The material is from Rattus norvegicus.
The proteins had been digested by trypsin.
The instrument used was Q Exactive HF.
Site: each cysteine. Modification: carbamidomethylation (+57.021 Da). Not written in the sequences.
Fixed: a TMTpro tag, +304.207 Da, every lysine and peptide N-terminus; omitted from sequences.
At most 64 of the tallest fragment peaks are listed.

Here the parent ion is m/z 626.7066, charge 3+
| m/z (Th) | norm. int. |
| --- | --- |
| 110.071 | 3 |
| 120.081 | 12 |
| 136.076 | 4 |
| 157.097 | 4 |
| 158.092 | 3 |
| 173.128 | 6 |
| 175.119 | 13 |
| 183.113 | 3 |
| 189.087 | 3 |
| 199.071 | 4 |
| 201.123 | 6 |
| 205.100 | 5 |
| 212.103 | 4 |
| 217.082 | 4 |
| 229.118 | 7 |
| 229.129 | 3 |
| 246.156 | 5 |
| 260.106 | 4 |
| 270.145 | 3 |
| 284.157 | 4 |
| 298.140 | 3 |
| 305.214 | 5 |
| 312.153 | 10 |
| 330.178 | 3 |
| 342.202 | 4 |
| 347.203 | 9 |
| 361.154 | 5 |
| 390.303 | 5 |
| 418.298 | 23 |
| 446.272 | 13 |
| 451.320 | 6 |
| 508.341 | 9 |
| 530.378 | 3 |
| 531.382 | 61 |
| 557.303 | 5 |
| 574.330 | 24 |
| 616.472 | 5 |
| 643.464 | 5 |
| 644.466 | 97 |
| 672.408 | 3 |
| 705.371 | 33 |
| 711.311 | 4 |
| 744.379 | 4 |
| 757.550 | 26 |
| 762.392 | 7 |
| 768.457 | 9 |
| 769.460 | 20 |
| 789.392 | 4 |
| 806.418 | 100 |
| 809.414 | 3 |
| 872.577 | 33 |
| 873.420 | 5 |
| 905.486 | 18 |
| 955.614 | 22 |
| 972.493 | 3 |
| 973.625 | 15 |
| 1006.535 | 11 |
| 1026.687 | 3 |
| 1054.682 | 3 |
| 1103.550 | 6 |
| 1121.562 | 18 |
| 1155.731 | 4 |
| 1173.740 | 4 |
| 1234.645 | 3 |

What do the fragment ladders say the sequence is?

The precursor is at m/z 626.7066, its charge is 3+, and its neutral mass is 1877.098 Da.

y ions in order from the C-terminus, measured from water plus a proton (19.018):
y1 175.119: +156.101 = R
y2 246.156: +71.037 = A
y3 347.203: +101.047 = T
y4 446.272: +99.069 = V
y5 574.330: +128.058 = Q
y6 705.371: +131.041 = M
y7 806.418: +101.047 = T
y8 905.486: +99.068 = V
y9 1006.535: +101.049 = T
y10 1121.562: +115.027 = D
y11 1234.645: +113.083 = L/I
Between the last y ion and the whole peptide (MH+): 643.46 = a gap, left open

The b series goes from the N-terminus, and its starting value is a proton (1.007):
b1 418.298: +417.291 = L/I with the terminal +304.21
b2 531.382: +113.084 = L/I
b3 644.466: +113.084 = L/I
b4 757.550: +113.084 = L/I
b5 872.577: +115.027 = D
b6 973.625: +101.048 = T
b8 1173.740: +200.115 = a gap, perhaps L/I + S, or T + V

The match is LLLLDTVTMQVTAR (calculated mass 1877.098 Da). These steps cannot tell L from I.

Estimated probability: 99%
Fragment annotation: 158.092 is y1-NH3 | 173.128 is int(TV-CO) | 175.119 is y1 | 183.113 is int(TV-H2O) | 189.087 is int(DT-CO) | 199.071 is int(DT-H2O) | 201.123 is int(TV) | 217.082 is int(DT) | 229.118 is int(LD) | 229.129 is y2-NH3 | 246.156 is y2 | 260.106 is int(MQ) | 305.214 is intact tag | 330.178 is y3-NH3 | 342.202 is int(LLD) | 347.203 is y3 | 361.154 is int(TMQ) | 390.303 is a1 | 418.298 is b1 | 446.272 is y4 | 531.382 is b2 | 557.303 is y5-NH3 | 574.330 is y5 | 616.472 is a3 | 644.466 is b3 | 705.371 is y6 | 757.550 is b4 | 789.392 is y7-NH3 | 806.418 is y7 | 872.577 is b5 | 905.486 is y8 | 955.614 is b6-H2O | 973.625 is b6 | 1006.535 is y9 | 1054.682 is b7-H2O | 1103.550 is y10-H2O | 1121.562 is y10 | 1155.731 is b8-H2O | 1173.740 is b8 | 1234.645 is y11